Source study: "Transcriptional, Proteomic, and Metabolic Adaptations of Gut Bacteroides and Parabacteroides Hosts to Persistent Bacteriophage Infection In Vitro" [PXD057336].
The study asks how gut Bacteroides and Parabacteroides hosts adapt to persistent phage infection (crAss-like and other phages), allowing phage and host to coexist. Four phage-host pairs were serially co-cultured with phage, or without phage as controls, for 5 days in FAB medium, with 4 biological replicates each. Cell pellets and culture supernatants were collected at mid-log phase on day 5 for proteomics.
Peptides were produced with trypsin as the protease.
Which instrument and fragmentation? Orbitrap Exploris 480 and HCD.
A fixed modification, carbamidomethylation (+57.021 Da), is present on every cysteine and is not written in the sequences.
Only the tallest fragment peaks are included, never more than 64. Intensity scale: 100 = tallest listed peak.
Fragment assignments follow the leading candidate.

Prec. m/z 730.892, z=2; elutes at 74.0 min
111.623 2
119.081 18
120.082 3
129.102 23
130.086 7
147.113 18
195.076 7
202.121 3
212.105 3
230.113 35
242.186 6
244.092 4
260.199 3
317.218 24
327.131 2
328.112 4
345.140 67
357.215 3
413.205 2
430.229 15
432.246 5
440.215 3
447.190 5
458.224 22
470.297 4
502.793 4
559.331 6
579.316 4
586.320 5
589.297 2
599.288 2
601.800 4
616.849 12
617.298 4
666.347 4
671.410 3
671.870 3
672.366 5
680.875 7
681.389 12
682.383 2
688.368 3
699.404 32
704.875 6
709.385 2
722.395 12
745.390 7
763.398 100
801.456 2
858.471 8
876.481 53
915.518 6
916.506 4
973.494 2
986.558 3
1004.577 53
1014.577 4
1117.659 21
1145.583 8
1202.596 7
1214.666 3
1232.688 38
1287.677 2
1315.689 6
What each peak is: y1 = 147.113; y8 = 915.518; y9 = 1014.577; b4 = 447.190; y1-H2O = 129.102; y1-NH3 = 130.086; y3-NH3 = 357.215; y4-NH3 = 470.297; Imm-F = 120.082
Best match: FGNQVDELALQVK
Confidence: very likely
Monoisotopic mass: 1459.7671 Da | Cleavages seen: 3 of 12 | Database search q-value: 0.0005 | Residues whose order the peaks leave open: F1-Q4, D6-V12
Further peaks fit a co-eluting peptide: TQDIKLPSFDGLK (2+), giving b2 = 230.113; y2 = 260.199; y3 = 317.218; b3 = 345.140; y4 = 432.246; b4 = 458.224; y5 = 579.316; b5 = 586.320; y6 = 666.347; b6 = 699.404; y7 = 763.398; y8 = 876.481; y9 = 1004.577; y10 = 1117.659; b10 = 1145.583; y11 = 1232.688; b12 = 1315.689